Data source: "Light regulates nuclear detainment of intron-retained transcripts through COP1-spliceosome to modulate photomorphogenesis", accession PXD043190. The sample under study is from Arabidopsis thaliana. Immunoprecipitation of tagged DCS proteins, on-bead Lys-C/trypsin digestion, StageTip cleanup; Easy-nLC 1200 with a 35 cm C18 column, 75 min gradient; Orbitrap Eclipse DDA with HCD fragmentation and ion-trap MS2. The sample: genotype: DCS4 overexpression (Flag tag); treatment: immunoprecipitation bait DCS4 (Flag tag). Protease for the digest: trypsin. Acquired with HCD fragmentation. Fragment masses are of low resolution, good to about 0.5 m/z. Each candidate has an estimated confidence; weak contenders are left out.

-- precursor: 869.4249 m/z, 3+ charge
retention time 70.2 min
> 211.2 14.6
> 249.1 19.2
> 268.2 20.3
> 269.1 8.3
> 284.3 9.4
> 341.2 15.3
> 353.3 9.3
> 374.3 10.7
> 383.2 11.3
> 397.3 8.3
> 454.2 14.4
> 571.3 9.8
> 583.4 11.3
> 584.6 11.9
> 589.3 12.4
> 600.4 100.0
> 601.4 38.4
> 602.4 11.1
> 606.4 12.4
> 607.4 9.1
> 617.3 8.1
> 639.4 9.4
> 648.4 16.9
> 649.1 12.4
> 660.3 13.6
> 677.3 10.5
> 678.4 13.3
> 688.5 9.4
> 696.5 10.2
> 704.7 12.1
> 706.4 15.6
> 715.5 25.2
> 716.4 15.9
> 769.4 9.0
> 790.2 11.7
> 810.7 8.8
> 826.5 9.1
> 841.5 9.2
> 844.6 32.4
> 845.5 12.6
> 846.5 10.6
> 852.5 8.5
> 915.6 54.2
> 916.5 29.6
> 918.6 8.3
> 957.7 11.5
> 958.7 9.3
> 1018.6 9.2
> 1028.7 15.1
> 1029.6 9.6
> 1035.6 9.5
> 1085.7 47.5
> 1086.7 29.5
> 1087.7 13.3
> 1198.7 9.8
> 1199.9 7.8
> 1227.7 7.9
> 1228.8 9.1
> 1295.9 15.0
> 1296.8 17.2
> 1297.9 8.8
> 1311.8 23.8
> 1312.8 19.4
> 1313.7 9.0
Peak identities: y3 at 374.3, y5 at 600.4, y5 13C at 601.4, y6 at 715.5, b16++ at 790.2, y7-H2O at 826.5, y7 at 844.6, y7 13C at 845.5, y8 at 915.6, y8 13C at 916.5, y9 at 1028.7, y9 13C at 1029.6, y10 at 1085.7, y11 at 1198.7, y11 13C at 1199.9, y12 at 1295.9, b13 at 1311.8, b13 13C at 1312.8
Ranking: {"YLTGSLAGDNGFDPLGLAEDPENLK": "90%"}
Elemental formula: C115H176N28O41 | Monoisotopic mass: 2605.2548 Da | Precursor error: -0.7 ppm | Backbone bonds with an ion: 9 of 24 | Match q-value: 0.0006 | Organism: Arabidopsis thaliana | Termini: one end was not made by the enzyme | Order not fixed by the main ion series: Y1-D13, P21-E22, N23-K25